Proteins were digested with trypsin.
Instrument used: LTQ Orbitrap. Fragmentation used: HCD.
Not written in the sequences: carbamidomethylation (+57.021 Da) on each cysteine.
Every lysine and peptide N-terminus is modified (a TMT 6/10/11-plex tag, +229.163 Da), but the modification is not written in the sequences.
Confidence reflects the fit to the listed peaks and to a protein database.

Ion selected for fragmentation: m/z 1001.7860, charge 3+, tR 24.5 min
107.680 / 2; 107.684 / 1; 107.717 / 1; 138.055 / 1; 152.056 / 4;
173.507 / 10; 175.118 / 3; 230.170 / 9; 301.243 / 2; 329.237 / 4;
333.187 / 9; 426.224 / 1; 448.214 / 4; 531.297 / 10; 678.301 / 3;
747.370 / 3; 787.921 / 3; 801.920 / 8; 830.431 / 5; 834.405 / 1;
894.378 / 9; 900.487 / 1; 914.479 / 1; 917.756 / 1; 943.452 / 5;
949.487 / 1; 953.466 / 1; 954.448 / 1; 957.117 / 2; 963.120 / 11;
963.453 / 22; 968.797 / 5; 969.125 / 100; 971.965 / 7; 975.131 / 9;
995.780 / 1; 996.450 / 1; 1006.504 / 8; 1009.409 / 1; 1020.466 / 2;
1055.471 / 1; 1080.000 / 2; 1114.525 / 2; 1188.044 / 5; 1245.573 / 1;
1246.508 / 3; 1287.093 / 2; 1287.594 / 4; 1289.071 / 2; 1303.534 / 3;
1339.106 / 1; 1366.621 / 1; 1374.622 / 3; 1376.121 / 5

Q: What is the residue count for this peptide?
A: The peptide is 24 residues long.

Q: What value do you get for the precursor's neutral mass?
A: It is 3002.336 Da, since (m/z − 1.00728) × 3 gives that value.

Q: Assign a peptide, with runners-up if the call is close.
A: {"VSDSESEGPQKGPAS(+79.97)DSETEDASR": "99%"}

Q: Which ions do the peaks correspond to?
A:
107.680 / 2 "?"; 107.684 / 1 "?"; 107.717 / 1 "?"; 138.055 / 1 "?"; 152.056 / 4 "?";
173.507 / 10 "?"; 175.118 / 3 "y1"; 230.170 / 9 "whole tag"; 301.243 / 2 "a1"; 329.237 / 4 "b1";
333.187 / 9 "y3"; 426.224 / 1 "?"; 448.214 / 4 "y4"; 531.297 / 10 "b3"; 678.301 / 3 "y6";
747.370 / 3 "b5"; 787.921 / 3 "?"; 801.920 / 8 "b11++"; 830.431 / 5 "b12++"; 834.405 / 1 "b6";
894.378 / 9 "y8"; 900.487 / 1 "?"; 914.479 / 1 "b14++"; 917.756 / 1 "?"; 943.452 / 5 "y16-H3PO4++";
949.487 / 1 "?"; 953.466 / 1 "?"; 954.448 / 1 "?"; 957.117 / 2 "?"; 963.120 / 11 "?";
963.453 / 22 "b7"; 968.797 / 5 "?"; 969.125 / 100 "prec-H3PO4+++"; 971.965 / 7 "y17-H3PO4++"; 975.131 / 9 "?";
995.780 / 1 "prec-H2O+++"; 996.450 / 1 "?"; 1006.504 / 8 "b16-H3PO4++"; 1009.409 / 1 "y9"; 1020.466 / 2 "b8";
1055.471 / 1 "?"; 1080.000 / 2 "y19-H3PO4++"; 1114.525 / 2 "?"; 1188.044 / 5 "y21-H3PO4++"; 1245.573 / 1 "b10";
1246.508 / 3 "y12-H3PO4"; 1287.093 / 2 "b21-H3PO4++"; 1287.594 / 4 "b21-H3PO4++ isotope"; 1289.071 / 2 "y23-H3PO4++"; 1303.534 / 3 "y13-H3PO4";
1339.106 / 1 "?"; 1366.621 / 1 "?"; 1374.622 / 3 "?"; 1376.121 / 5 "?"

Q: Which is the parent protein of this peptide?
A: Protein IWS1 homolog (IWS1, Q96ST2), residues 299 to 322.

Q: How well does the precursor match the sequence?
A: The calculated m/z is 1001.7871, so the error is -1.1 ppm.

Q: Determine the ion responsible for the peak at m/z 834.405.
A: The ion b6 gives the peak at m/z 834.405; it corresponds to the first 6 residues (VSDSES), charge 1+.